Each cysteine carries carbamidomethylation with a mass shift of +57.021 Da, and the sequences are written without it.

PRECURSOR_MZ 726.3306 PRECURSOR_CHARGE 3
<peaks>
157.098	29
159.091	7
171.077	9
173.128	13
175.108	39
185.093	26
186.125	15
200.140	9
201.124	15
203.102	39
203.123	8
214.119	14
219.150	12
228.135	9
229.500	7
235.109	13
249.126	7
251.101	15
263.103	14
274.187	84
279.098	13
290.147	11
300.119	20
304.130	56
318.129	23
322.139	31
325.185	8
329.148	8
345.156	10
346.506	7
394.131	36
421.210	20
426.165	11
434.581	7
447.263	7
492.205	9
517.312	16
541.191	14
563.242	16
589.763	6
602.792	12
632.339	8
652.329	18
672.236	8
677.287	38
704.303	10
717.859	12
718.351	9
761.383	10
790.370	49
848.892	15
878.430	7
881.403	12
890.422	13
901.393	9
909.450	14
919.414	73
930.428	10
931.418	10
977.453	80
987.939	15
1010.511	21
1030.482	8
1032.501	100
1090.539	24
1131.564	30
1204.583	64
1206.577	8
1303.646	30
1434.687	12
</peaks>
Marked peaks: 274.19: y2+ +VR, 517.31: y4+ +KD, 632.34: y5+ +D, 761.38: y6+ +E, 890.42: y7+ +E, 977.45: y8+ +S, 1090.54: y9+ +I, 1204.58: y10+ +N, 602.79: y10++, 1303.65: y11+ +V, 652.33: y11++, 1434.69: y12+ +M, 717.86: y12++, 848.89: y14++ +DF, 930.43: y15++ +Y, 987.94: y16++ +D, 203.10: b2+ +TT, 318.13: b3+ +D, 185.09: b2-H2O+, 300.12: b3-H2O+, 175.11: a2+, 426.17: int. YDF, 541.19: int. DYDF
Ranking: {"TTDYDFMVNISEEDKDVR": "99%"}
PTMs: none
Cleavages seen: 13 of 17
Neutral mass: 2175.970 Da
Probably co-isolated: SSFVLELNASDDR [z=2] - 290.15: y2+, 322.14: b3+, 421.21: b4+, 492.21: y4+, 563.24: y5+, 677.29: y6+, 790.37: y7+, 919.41: y8+, 1032.50: y9+, 1131.56: y10+

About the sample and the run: Conditions of this sample: organism: Plasmodium falciparum; strain: NF54; extract: streptavidin pull-down of biotinylated proteins; method: nanoLC-MS/MS Orbitrap Exploris 480 DDA positive mode. For digestion, trypsin was used. Ion dissociation was performed by HCD.